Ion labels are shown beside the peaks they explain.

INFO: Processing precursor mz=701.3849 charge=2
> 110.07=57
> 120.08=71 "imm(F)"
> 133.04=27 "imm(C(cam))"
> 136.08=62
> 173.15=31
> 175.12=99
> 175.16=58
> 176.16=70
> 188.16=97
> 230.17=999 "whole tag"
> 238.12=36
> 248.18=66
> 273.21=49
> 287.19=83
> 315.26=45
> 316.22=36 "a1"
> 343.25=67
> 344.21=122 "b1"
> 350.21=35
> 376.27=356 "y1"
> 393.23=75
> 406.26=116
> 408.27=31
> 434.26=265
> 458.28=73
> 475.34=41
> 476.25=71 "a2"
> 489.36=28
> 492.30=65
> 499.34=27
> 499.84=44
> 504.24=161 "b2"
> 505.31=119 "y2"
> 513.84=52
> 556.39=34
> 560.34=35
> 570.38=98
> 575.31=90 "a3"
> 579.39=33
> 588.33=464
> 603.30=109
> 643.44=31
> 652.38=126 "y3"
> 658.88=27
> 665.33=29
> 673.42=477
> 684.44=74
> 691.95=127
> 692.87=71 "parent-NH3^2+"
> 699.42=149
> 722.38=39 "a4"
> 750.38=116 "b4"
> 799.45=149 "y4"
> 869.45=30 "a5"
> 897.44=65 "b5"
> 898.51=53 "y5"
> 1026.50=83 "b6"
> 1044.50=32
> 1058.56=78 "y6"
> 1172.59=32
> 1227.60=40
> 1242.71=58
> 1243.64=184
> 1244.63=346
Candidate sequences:
1) [TMT6plex]-NC[Carbamidomethyl]VFFEK[TMT6plex] (confidence 0.99)
Mods: a TMT 6/10/11-plex tag on the N-terminus, carbamidomethylation on C2 and a TMT 6/10/11-plex tag on K7 | Explained intensity: 41% | Bonds covered: 6 of 6 | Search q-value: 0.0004 | From protein: Oxidoreductase NAD-binding domain-containing protein 1 (OXNAD1, A0A8V0XF29) | Observed mass: 1400.755 Da | Order not shown by the fragments: none

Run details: The material is from Gallus gallus. The sample: strain: specific-pathogen-free chicken; material: bursa of Fabricius; fraction: 5. For digestion, trypsin was used. The fragmentation method was HCD, and the measurements were made on Q Exactive Plus.